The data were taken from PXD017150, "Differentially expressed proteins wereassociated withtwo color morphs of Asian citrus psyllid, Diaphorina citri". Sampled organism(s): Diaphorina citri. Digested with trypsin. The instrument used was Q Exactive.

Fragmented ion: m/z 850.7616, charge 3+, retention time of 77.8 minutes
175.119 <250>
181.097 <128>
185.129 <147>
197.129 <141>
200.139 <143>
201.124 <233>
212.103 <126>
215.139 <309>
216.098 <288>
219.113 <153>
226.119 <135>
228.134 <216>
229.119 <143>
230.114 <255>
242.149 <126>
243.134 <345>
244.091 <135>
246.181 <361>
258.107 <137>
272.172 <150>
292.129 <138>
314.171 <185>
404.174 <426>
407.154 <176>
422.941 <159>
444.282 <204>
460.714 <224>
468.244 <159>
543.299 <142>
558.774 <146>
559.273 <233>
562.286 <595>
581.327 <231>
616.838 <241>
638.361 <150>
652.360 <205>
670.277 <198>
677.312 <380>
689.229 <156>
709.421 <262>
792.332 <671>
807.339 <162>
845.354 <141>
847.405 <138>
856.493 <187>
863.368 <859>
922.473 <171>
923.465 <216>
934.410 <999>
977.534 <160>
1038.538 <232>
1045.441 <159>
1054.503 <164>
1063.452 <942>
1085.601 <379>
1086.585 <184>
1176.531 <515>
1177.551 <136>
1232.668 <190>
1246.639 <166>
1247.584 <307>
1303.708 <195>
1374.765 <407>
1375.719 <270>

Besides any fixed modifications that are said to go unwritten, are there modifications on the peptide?
Modifications to report: none.

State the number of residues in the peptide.
24 residues long.

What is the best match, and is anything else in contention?
KPLEQIFTQFAALEAADDGSGDVK
How sure: 0.99

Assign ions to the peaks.
- int. AL, 185.129
- int. TQ-H2O, 212.103
- int. LE-CO, 215.139
- int. FA, 219.113
- int. TQ, 230.114
- int. QI, 242.149
- int. LE, 243.134
- y2, 246.181
- int. EQ, 258.107
- int. ALE, 314.171
- int. PLEQ, 468.244
- b9^2, 543.299
- y6, 562.286
- int. PLEQI, 581.327
- b10^2, 616.838
- b11^2, 652.360
- y7, 677.312
- b6, 709.421
- y8, 792.332
- y9-H2O, 845.354
- b7, 856.493
- y9, 863.368
- y10, 934.410
- y11-H2O, 1045.441
- y11, 1063.452
- b9, 1085.601
- y12, 1176.531
- b10, 1232.668
- y13, 1247.584
- b11, 1303.708
- b12, 1374.765

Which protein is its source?
2-oxoglutarate dehydrogenase complex component E1 (LOC103513217, A0A3Q0J1F0), residues 335 to 358 (shared; other genes: 1).

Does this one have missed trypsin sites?
Missed cleavages: none.

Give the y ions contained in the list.
y2, y6, y7, y8, y9, y10, y11, y12 and y13.